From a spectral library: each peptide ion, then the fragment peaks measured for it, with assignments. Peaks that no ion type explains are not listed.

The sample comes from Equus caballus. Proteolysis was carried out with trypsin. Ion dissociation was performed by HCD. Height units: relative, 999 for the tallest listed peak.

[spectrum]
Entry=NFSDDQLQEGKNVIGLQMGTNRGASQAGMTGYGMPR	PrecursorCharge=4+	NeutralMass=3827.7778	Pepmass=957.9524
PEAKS
moz:171.1127; ab:52; id:int. IG / moz:175.1187; ab:96; id:y1 / moz:186.1234; ab:131; id:int. GK / moz:234.1235; ab:924; id:a2 / moz:242.1491; ab:63; id:int. QL / moz:244.0920; ab:106; id:int. DQ / moz:245.0918; ab:117; id:b2-NH3 / moz:255.1446; ab:213; id:y2-NH3 / moz:262.1184; ab:354; id:b2 / moz:272.1713; ab:144; id:y2 /
moz:349.1505; ab:59; id:b3 / moz:446.1502; ab:82; id:int. SDDQ / moz:460.2334; ab:126; id:y4 / moz:680.3178; ab:300; id:y6 / moz:688.8102; ab:50; id:b12^2 / moz:738.3421; ab:61; id:b13^2 / moz:781.3660; ab:235; id:y7 / moz:820.3487; ab:60; id:b7 / moz:877.9067; ab:76; id:y17^2 / moz:906.4181; ab:470; id:y18^2 /
moz:912.4121; ab:68; id:y8 / moz:969.4293; ab:237; id:y9 / moz:971.9390; ab:530; id:y19^2 / moz:1027.4589; ab:121; id:y20-NH3^2 / moz:1035.9714; ab:406; id:y20^2 / moz:1040.4681; ab:147; id:y10 / moz:1092.5062; ab:167; id:y21^2 / moz:1112.5157; ab:139; id:y22-NH3^2 / moz:1121.0193; ab:999; id:y22^2 / moz:1177.5630; ab:480; id:y23^2 /
moz:1189.8967; ab:161; id:y34^3 / moz:1227.1033; ab:82; id:y24^2 / moz:1227.5974; ab:148; id:y24^2 isotope / moz:1255.5582; ab:66; id:y12 / moz:1275.6025; ab:51; id:y25-NH3^2 / moz:1284.1199; ab:178; id:y25^2 / moz:1376.6759; ab:138; id:y27^2 / moz:1441.2003; ab:109; id:y28^2 / moz:1505.2288; ab:61; id:y29^2
Confidence in the match: firm